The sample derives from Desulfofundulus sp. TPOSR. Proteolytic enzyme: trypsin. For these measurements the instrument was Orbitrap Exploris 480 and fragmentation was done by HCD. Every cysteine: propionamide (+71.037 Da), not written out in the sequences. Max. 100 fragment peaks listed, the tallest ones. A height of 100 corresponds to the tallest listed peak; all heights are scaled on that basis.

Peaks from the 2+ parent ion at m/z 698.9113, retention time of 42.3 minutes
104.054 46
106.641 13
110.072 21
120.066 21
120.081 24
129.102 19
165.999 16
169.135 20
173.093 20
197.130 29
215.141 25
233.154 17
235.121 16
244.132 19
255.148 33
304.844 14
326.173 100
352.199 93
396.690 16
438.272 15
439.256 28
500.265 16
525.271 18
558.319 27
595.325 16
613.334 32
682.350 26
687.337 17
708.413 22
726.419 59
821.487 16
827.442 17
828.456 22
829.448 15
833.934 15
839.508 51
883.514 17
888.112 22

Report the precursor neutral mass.
1395.808 Da, which is the difference m/z − 1.00728 multiplied by 2.

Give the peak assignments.
326.173	internal PVE
726.419	b8
839.508	b9
613.334	b7
439.256	internal IPVE
558.319	y5
215.141	y2-H2O
708.413	b8-H2O
120.066	y1
173.093	b2
244.132	b3
233.154	y2
821.487	b9-H2O
595.325	b7-H2O

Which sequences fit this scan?
TAAQAGLIIPVEIT
Probability: 99%

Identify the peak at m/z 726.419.
m/z 726.419, ion b8, the first 8 residues (TAAQAGLI), charge 1+.

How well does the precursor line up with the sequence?
Taking 698.9059 as the calculated m/z, the error equals +7.7 ppm.

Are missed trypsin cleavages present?
No missed sites.

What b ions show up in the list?
b2, b3, b7, b8 and b9.